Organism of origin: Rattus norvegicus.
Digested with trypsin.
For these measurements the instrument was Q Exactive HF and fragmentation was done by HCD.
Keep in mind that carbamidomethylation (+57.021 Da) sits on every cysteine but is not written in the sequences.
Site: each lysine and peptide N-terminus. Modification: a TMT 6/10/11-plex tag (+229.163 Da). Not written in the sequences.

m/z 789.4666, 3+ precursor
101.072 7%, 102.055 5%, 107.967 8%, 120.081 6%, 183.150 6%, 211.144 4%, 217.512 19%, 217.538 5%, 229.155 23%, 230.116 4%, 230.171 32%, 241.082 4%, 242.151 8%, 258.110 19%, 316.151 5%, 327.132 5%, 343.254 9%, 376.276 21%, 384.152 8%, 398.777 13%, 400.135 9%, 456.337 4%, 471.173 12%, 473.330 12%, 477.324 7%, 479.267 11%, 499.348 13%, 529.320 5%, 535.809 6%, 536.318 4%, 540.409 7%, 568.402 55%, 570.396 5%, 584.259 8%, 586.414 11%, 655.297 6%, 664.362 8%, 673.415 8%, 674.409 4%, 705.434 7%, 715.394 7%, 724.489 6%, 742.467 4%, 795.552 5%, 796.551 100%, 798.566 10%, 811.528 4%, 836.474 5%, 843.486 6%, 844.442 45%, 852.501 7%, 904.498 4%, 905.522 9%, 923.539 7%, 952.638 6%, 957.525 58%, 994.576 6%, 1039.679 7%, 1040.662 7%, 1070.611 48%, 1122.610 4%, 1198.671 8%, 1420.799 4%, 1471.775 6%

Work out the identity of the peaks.
796.55 → y5
957.53 → b6
568.40 → y3-H2O
1070.61 → b7
844.44 → b5
230.17 → intact tag
229.16 → y2
258.11 → internal QE
398.78 → y5++
586.41 → y3
343.25 → b1
242.15 → internal IQ
1198.67 → b8
1039.68 → y8
715.39 → b4
705.43 → y11++
101.07 → imm(Q)
1471.78 → b11
952.64 → y7
529.32 → b3
102.06 → imm(E)
211.14 → y2-H2O
230.12 → internal QE-CO

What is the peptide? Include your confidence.
IGEWELIQESGVPLKPL
Reliability: 0.99
Alternative assignments: none

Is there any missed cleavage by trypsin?
No, none.

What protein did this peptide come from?
Ubiquitin carboxyl-terminal hydrolase (Usp5, A6ILL7), residues 304 to 320.

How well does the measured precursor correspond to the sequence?
We calculate m/z 789.4627, so the error is +4.9 ppm.